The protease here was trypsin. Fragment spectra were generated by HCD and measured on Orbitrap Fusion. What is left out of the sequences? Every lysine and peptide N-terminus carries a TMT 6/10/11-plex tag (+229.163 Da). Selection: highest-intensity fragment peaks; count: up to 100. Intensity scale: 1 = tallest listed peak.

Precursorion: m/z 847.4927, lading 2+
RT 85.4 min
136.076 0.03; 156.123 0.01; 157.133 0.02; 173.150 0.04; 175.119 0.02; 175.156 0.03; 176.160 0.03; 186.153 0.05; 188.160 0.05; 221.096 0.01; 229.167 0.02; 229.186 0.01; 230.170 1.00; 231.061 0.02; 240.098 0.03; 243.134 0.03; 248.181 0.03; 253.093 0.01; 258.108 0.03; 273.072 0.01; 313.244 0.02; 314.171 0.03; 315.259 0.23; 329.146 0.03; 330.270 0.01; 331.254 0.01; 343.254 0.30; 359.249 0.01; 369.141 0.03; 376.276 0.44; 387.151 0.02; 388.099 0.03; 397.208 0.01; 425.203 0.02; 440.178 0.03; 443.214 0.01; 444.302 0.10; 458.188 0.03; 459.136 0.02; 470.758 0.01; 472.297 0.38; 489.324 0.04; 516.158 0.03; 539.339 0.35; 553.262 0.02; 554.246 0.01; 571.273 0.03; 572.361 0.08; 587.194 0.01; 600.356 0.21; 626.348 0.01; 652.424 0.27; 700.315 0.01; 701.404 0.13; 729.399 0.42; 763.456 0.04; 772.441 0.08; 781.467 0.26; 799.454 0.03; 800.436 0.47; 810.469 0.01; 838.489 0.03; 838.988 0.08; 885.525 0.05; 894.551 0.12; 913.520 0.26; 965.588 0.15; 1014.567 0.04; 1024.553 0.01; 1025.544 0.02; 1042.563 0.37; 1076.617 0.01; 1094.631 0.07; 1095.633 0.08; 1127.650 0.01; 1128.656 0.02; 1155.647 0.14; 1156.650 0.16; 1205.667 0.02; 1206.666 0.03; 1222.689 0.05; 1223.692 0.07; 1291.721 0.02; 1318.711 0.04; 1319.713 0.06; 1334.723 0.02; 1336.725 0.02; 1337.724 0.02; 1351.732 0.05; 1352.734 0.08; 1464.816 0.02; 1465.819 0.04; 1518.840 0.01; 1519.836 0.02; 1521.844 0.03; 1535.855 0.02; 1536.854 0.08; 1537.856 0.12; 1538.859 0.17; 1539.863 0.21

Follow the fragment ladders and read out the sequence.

Precursor m/z 847.4927 at 2+ works out to 1692.971 Da neutral mass.

y series from the C-terminal end, starting value H2O + H+ (19.018):
y1 376.276: +357.258 = K(+229.16)
y2 539.339: +163.063 = Y
y3 652.424: +113.085 = L/I
y4 781.467: +129.043 = E
y5 894.551: +113.084 = L/I
y6 965.588: +71.037 = A
y7 1094.631: +129.043 = E
y8 1222.689: +128.058 = Q
y9 1351.732: +129.043 = E
Subtract the last y ion from the whole peptide (MH+): 342.25 = L/I with the terminal +229.16

Here is the b series, read from the N-terminus and starting from a proton (1.007):
b1 343.254: +342.247 = L/I with the terminal +229.16
b2 472.297: +129.043 = E
b3 600.356: +128.059 = Q
b4 729.399: +129.043 = E
b5 800.436: +71.037 = A
b6 913.520: +113.084 = L/I
b7 1042.563: +129.043 = E
b8 1155.647: +113.084 = L/I
b9 1318.711: +163.064 = Y
MH+ - H2O - last b ion: 357.26 = K(+229.16)

The spectrum matches LEQEAIELYK, whose calculated mass is 1692.970 Da. The masses do not tell L from I, so that choice is not read from the ladders.

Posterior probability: 0.99
Fragment matches: 230.17: cleaved tag | 800.44: b5 | 376.28: y1 | 729.40: b4 | 472.30: b2 | 1042.56: b7 | 539.34: y2 | 343.25: b1 | 652.42: y3 | 781.47: y4 | 913.52: b6 | 315.26: a1 | 600.36: b3 | 1156.65: b8+i | 965.59: y6 | 1155.65: b8 | 701.40: a4 | 894.55: y5 | 444.30: a2 | 572.36: a3 | 772.44: a5 | 838.99: parent-17^2 | 1352.73: y9+i | 1095.63: y7+i | 1094.63: y7 | 1319.71: b9+i | 885.53: a6 | 1351.73: y9 | 1222.69: y8 | 1318.71: b9 | 1014.57: a7 | 763.46: y4-18 | 240.10: int EQ-18 | 258.11: int EQ | 1206.67: y8-17+i | 329.15: int QEA | 369.14: int EQE-18 | 838.49: parent-18^2 | 458.19: int EQEA | 136.08: imm. Y | 314.17: int EAI | 243.13: int IE | 1205.67: y8-17 | 1128.66: a8+i | 387.15: int EQE | 1025.54: b7-17 | 1127.65: a8 | 443.21: int EAIE | 1076.62: y7-18 | 1024.55: b7-18 | 359.25: y1-17